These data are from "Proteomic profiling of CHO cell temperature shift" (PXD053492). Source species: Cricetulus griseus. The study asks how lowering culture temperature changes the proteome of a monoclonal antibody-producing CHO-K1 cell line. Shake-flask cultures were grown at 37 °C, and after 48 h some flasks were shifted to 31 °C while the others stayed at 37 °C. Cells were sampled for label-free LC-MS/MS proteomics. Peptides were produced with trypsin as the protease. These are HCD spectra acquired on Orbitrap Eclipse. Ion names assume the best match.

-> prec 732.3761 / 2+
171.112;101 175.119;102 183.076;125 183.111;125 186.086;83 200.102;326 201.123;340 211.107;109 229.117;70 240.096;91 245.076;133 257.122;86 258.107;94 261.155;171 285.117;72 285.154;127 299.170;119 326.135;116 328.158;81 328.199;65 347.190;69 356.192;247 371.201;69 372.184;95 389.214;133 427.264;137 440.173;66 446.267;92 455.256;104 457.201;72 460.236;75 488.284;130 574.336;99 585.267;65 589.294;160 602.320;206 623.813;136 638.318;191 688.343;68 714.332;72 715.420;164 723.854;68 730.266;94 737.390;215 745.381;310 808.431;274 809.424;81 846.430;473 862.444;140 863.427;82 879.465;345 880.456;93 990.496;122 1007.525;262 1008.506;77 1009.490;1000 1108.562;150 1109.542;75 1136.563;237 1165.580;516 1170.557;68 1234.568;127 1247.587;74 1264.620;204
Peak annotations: y_3 +AEK at 347.190; y_5 +NQ at 589.294; y_7 +GV at 745.381; y_8 +T at 846.430; y_9 +Y at 1009.490; y_10 +V at 1108.562; y_11 +G at 1165.580; b_2 +VA at 171.112; b_3 +Q at 299.170; b_4 +G at 356.192; b_5 +V at 455.256; y_12-H2O++ at 638.318; a_4 at 328.199; a_5 at 427.264; precursor-NH3++ at 723.854; int. AQG at 257.122; int. QGV at 285.154; int. TGVN at 372.184
Peptide: VAQGVYTGVNQAEK
Estimated confidence: near certain
Formula: C63H102N18O22 | Intensity explained: 40% | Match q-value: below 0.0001 | Order not fixed by the main ion series: V1-A2, G8-V9, N10-Q11, A12-K14